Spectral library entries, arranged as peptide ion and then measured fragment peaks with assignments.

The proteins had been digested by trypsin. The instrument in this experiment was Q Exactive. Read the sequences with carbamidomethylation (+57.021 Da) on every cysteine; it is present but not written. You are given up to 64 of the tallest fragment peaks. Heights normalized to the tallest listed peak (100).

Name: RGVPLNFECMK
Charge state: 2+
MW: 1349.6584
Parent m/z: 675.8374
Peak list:
102.055  12 "imm. E" / 102.128  21 / 104.053  52 "imm. M" / 110.072  6 /
120.081  42 "imm. F" / 129.066  3 / 129.102  66 "y1-H2O" / 130.087  37 "y1-NH3" /
133.043  44 "imm. C(cam)" / 136.076  8 / 147.113  80 "y1" / 157.109  10 /
213.124  3 / 216.081  6 / 260.143  8 "y2-H2O" / 264.084  8 "CM-CO internal" /
277.118  7 "FE internal" / 278.154  49 "y2" / 285.203  17 "a3" / 290.082  3 "EC internal" /
292.079  6 "CM internal" / 308.090  22 / 313.199  49 "b3" / 319.194  3 "b6²⁺" /
325.190  3 "PLN internal" / 346.141  3 / 392.726  10 "b7²⁺" / 437.150  6 "FEC internal" /
438.185  54 "y3" / 440.180  8 / 457.246  13 "b8²⁺" / 483.245  3 /
495.341  5 "a5" / 523.336  29 "b5" / 537.261  3 "b9²⁺" / 549.218  7 "y4-H2O" /
567.228  15 "y4" / 609.384  3 "a6" / 620.355  3 "b6-NH3" / 630.332  10 /
637.378  64 "b6" / 646.312  3 / 666.832  9 "parent-H2O²⁺" / 667.326  54 "parent-NH3²⁺" /
714.285  12 / 715.301  8 / 756.454  20 "a7" / 784.448  33 "b7" /
828.339  12 "y6" / 885.498  23 "a8" / 896.465  6 "b8-NH3" / 913.491  100 "b8" /
982.508  20 / 1038.478  23 "y8" / 1045.520  19 "a9" / 1073.523  65 "b9" /
1076.518  7 / 1103.573  3 / 1176.570  33 "a10" / 1194.570  6 "y10" /
1195.555  3 / 1204.560  35 "b10" / 1222.575  9 / 1291.619  7
$$$$
Assignment confidence: very strong, 99%

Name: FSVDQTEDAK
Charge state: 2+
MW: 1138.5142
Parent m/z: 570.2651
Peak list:
84.045  1 "imm. E-H2O" / 84.081  7 "imm. K-NH3" / 86.097  6 / 101.071  1 "imm. Q" /
110.072  4 / 120.081  100 "imm. F" / 129.102  18 "y1-H2O" / 130.086  1 "y1-NH3" /
136.076  2 / 147.113  7 "y1" / 159.113  9 "SV-CO internal" / 162.092  9 /
175.120  2 / 187.108  7 "SV internal" / 198.123  1 / 201.124  3 "y2-NH3" /
207.113  40 "a2" / 209.129  10 / 215.103  3 "VD internal" / 216.135  5 /
217.098  10 "b2-H2O" / 218.150  14 "y2" / 235.108  34 "b2" / 244.093  4 "DQ internal" /
302.136  3 "SVD internal" / 316.166  9 "b3-H2O" / 333.177  7 "y3" / 361.186  1 /
379.198  4 / 382.648  1 / 417.661  1 / 444.209  1 "y4-H2O" /
444.705  1 "y8-NH3²⁺" / 449.202  5 "b4" / 453.215  2 "y8²⁺" / 462.220  5 "y4" /
464.958  1 / 502.217  1 / 511.218  3 / 517.216  3 /
537.303  2 / 563.270  16 "y5" / 624.359  5 / 665.849  6 /
666.342  5 / 673.318  4 "y6-H2O" / 674.301  8 "y6-NH3" / 691.326  12 "y6" /
737.438  2 / 747.373  5 / 775.314  1 / 788.338  3 "y7-H2O" /
789.323  2 "y7-NH3" / 806.353  51 "y7" / 808.482  3 / 809.469  2 /
887.408  1 "y8-H2O" / 905.422  37 "y8" / 936.530  1 / 974.446  1 "y9-H2O" /
975.442  2 / 976.430  2 / 992.456  32 "y9" / 1002.436  2
$$$$
Assignment confidence: very strong, 99%

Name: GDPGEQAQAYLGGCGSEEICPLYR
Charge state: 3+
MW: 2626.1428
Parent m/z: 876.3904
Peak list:
186.088  11 / 199.181  19 / 227.175  5 / 235.108  11 /
249.052  10 / 263.103  8 / 267.063  12 / 277.119  3 /
284.124  8 "PGE internal" / 299.172  5 / 308.090  100 / 338.182  7 "y2" /
342.203  5 / 392.146  9 / 412.183  10 "PGEQ internal" / 456.171  5 "b5" /
483.218  6 "PGEQA internal" / 548.320  39 "y4" / 584.231  7 "b6" / 611.276  6 "PGEQAQ internal" /
655.269  10 "b7" / 682.317  5 / 708.351  48 "y5" / 783.339  21 /
805.873  6 "y14²⁺" / 813.391  3 / 821.438  24 "y6" / 845.377  5 /
853.413  16 / 854.363  13 "b9" / 878.491  32 / 929.077  7 /
949.452  4 / 950.482  21 "y7" / 956.425  4 / 961.773  4 /
962.456  4 / 969.430  9 / 999.450  3 / 1017.439  15 "b10" /
1018.428  6 / 1056.464  17 / 1079.517  12 "y8" / 1092.487  8 /
1130.511  9 "b11" / 1131.533  6 / 1155.532  13 / 1156.527  13 /
1161.535  5 / 1166.552  10 "y9" / 1187.545  5 "b12" / 1210.567  3 /
1218.067  5 / 1223.572  17 "y10" / 1225.571  6 / 1325.630  8 /
1326.643  9 / 1384.608  4 / 1392.622  6 / 1441.651  3 /
1442.654  6 / 1497.647  12 "y13" / 1512.796  4 / 1705.792  3
$$$$
Assignment confidence: very strong, 99%

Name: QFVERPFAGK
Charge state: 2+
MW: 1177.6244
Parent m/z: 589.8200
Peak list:
84.045  5 "imm. E-H2O" / 84.081  14 "imm. K-NH3" / 86.097  4 / 101.071  8 "a1" /
105.066  5 / 110.072  6 / 120.081  5 "imm. F" / 129.102  30 "y1-H2O" /
130.087  6 "y1-NH3" / 136.076  5 / 147.113  10 "y1" / 159.092  2 /
175.119  3 / 186.124  4 "y2-H2O" / 204.135  16 "y2" / 215.140  3 /
216.099  6 / 216.134  8 / 230.129  7 / 231.113  10 /
248.140  15 "a2" / 258.124  7 "b2-H2O" / 275.172  6 "y3" / 276.135  7 "b2" /
306.991  3 / 358.175  3 "b3-NH3" / 361.186  2 / 379.198  4 /
420.223  4 / 505.261  3 / 516.767  6 "b9²⁺" / 519.295  6 "y5" /
525.792  4 "y9²⁺" / 566.304  4 / 571.810  3 / 572.308  6 /
579.286  3 / 580.815  56 "parent-H2O²⁺" / 581.311  100 "parent-NH3²⁺" / 582.804  5 /
624.357  2 / 632.319  5 / 643.321  4 "b5-NH3" / 646.325  2 /
675.396  5 "y6" / 681.850  4 / 682.351  5 / 694.846  9 /
695.349  9 / 737.445  2 / 774.894  4 / 775.397  11 /
776.383  9 / 804.437  14 "y7" / 866.490  3 / 887.447  5 "b7-NH3" /
903.508  26 "y8" / 930.489  4 / 958.483  7 "b8-NH3" / 994.547  3 /
1015.502  6 "b9-NH3" / 1032.540  3 / 1033.525  4 / 1050.576  7 "y9"
$$$$
Assignment confidence: very strong, 99%